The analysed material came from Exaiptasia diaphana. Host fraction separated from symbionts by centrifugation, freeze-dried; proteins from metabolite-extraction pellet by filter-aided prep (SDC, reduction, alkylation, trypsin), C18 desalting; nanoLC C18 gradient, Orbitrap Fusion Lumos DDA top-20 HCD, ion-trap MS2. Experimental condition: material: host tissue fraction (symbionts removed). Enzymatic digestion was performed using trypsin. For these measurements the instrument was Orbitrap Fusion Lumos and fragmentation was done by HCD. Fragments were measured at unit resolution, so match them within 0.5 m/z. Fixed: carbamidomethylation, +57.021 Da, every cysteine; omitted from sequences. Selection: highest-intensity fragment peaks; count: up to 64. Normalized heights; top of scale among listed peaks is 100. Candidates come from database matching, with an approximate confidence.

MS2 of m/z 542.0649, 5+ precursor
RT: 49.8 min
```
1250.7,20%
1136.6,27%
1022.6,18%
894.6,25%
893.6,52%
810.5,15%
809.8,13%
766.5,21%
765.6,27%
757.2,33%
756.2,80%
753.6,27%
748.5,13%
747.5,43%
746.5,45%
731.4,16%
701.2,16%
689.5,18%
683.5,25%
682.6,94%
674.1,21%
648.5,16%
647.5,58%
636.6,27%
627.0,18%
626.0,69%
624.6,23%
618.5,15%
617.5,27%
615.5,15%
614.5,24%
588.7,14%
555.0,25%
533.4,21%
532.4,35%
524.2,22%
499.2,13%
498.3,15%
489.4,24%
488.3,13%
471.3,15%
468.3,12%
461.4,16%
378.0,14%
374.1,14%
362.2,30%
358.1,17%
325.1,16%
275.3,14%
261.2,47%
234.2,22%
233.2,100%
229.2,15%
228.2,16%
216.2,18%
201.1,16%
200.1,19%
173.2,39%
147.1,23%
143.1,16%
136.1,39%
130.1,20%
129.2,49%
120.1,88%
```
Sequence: AQKPFEDM(ox)TIEEYLEDHPELKK (confidence 99%)
Molecular formula: C120H184N28O41S | Precursor error: -0.5 ppm | Share of listed intensity explained: 20% | Bonds covered: 8 of 21 | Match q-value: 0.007 | From protein: ATP synthase subunit d, mitochondrial (A0A913XA91) | Location: 124-145
Interpreted peaks:
* 120.1 = immonium F
* 129.2 = y1-H2O
* 136.1 = immonium Y
* 636.6 = y10²⁺
* 765.6 = y12²⁺
* 555.0 = y9²⁺
* 614.5 = y5
* 147.1 = y1
* 200.1 = b2
* 701.2 = y11²⁺ or b6
* 498.3 = y8²⁺
* 275.3 = y2